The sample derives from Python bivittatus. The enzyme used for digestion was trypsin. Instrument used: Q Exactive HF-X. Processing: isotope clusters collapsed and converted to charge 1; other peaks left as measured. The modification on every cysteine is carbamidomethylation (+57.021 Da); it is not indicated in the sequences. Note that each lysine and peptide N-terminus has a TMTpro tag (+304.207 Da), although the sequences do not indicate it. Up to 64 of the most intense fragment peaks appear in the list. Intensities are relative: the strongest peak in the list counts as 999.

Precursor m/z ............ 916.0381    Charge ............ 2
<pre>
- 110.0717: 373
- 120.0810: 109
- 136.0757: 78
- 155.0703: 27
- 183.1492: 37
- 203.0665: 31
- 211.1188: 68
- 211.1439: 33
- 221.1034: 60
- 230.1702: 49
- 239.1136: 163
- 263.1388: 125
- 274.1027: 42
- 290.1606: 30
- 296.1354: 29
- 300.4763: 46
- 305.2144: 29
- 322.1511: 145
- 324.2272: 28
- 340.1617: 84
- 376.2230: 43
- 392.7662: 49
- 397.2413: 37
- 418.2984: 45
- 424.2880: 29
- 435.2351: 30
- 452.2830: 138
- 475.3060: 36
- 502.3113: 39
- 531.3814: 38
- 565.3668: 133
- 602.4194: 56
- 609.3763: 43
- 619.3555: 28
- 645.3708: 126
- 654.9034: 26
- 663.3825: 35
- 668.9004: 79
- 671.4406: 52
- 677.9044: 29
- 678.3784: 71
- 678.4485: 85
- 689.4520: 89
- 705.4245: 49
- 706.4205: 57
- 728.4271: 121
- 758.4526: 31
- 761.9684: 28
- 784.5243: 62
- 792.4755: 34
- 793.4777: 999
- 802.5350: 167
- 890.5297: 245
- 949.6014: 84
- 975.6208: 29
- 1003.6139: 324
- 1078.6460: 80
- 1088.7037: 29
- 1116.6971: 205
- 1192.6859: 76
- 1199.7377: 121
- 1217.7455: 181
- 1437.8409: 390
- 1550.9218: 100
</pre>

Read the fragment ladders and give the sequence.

Precursor record: m/z 916.0381 | charge 2+ | neutral mass 1830.062 Da.

Starting from a proton (1.007), the b series reads from the N-terminus:
b1 452.2830: +451.2757 = F with the terminal +304.21
b2 565.3668: +113.0838 = L/I
b3 678.4485: +113.0817 = L/I
b4 793.4777: +115.0292 = D
b5 890.5297: +97.0520 = P
b6 1003.6139: +113.0842 = L/I
b7 1116.6971: +113.0832 = L/I
b8 1217.7455: +101.0484 = T
Remainder from the last b ion to MH+ minus water: 595.31 = a gap of unknown composition

Sequence with mass gaps: FLLDPLLT[595.31]. Read L as L or I.

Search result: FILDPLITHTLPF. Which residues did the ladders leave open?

The gap of 595.31 is HTLPF, calculated 595.312.
Whole peptide: calculated 1830.062 Da, measured 1830.062.

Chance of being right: 0.99
What each peak is: 110.0717: imm. H, 120.0810: imm. F, 183.1492: int PL-CO, 211.1188: int TH-CO, 211.1439: int PL, 221.1034: int TH-H2O, 239.1136: int TH, 263.1388: y2, 305.2144: cleaved tag, 322.1511: int THT-H2O, 324.2272: int PLI, 340.1617: int THT, 376.2230: y3, 424.2880: a1, 452.2830: b1, 565.3668: b2, 663.3825: int PLITHT, 668.9004: b9-H2O 2+, 677.9044: b9 2+, 678.4485: b3, 728.4271: b10 2+, 793.4777: b4, 890.5297: b5, 975.6208: a6, 1003.6139: b6, 1088.7037: a7, 1116.6971: b7, 1199.7377: b8-H2O, 1217.7455: b8, 1437.8409: b10-H2O, 1550.9218: b11-H2O